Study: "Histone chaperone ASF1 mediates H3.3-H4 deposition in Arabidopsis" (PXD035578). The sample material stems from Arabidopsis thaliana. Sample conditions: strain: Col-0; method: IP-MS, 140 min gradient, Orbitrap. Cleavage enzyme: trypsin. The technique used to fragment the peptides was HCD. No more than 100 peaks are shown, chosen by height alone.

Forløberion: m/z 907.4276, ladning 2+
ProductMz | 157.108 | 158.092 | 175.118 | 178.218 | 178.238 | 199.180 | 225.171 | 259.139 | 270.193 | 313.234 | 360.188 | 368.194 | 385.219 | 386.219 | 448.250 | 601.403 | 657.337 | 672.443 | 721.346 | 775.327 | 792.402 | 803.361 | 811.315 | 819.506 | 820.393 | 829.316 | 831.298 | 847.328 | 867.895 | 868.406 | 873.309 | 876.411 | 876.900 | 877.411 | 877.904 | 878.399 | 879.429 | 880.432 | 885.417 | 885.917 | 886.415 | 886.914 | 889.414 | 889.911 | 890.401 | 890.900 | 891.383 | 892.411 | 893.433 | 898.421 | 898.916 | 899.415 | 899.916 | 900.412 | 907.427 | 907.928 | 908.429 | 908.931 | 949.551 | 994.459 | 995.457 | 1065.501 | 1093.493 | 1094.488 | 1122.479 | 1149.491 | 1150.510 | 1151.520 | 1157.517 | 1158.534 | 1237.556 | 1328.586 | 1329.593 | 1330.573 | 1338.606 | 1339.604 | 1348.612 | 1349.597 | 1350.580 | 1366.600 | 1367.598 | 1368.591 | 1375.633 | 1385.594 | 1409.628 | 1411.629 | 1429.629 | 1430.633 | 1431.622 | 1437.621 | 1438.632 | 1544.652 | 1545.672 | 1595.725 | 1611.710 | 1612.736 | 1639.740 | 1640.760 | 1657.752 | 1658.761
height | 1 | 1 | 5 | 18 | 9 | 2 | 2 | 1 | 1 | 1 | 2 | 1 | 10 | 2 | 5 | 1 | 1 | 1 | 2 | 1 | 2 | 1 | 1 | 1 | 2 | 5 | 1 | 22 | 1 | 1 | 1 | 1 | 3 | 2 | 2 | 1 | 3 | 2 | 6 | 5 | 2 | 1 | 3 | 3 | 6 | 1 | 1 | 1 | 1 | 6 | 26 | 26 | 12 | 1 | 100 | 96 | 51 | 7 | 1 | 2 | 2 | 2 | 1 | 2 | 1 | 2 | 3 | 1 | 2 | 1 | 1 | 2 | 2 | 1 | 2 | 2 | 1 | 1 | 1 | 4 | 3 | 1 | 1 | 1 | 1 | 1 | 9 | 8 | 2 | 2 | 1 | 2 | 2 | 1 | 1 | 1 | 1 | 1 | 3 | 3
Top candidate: RLDTGNYSWGSEATTR (very strong, 99%)
Modified residues: none
Formula: C76H116N24O28
Intensity explained: 77%
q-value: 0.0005
Protein match: Small ribosomal subunit protein eS8z (RPS8A, Q93VG5)
Position in protein: 60-75
Taxon: Arabidopsis thaliana
Measured neutral mass: 1812.841 Da
Cleavage: one end was not made by the enzyme
Annotation: y1-H2O (157.108) | y1-NH3 (158.092) | y1 (175.118) | y2-NH3 (259.139) | b2 (270.193) | y3-NH3 (360.188) | b3-NH3 (368.194) | b3 (385.219) | b3+i (386.219) | y4 (448.250) | b6 (657.337) | y7 (721.346) | a7 (792.402) | b7-NH3 (803.361) | b7 (820.393) | b8-H2O (889.414) | b8-NH3 (890.401) | parent-H2O^2 (898.421) | parent-NH3^2 (898.916) | parent-NH3^2+i (899.415) | parent-NH3^2+2i (899.916) | parent-NH3^2+3i (900.412) | parent^2 (907.427) | parent^2+i (907.928) | parent^2+2i (908.429) | parent^2+3i (908.931) | y9 (994.459) | y9+i (995.457) | a9 (1065.501) | b9 (1093.493) | b10 (1150.510) | b10+i (1151.520) | y10 (1157.517) | b11 (1237.556) | y12 (1328.586) | y12+i (1329.593) | a12 (1338.606) | a12+i (1339.604) | b12 (1366.600) | b12+i (1367.598) | b12+2i (1368.591) | y13-H2O (1411.629) | y13 (1429.629) | y13+i (1430.633) | b13 (1437.621) | b13+i (1438.632) | y14 (1544.652) | b15 (1639.740) | y15 (1657.752) | y15+i (1658.761)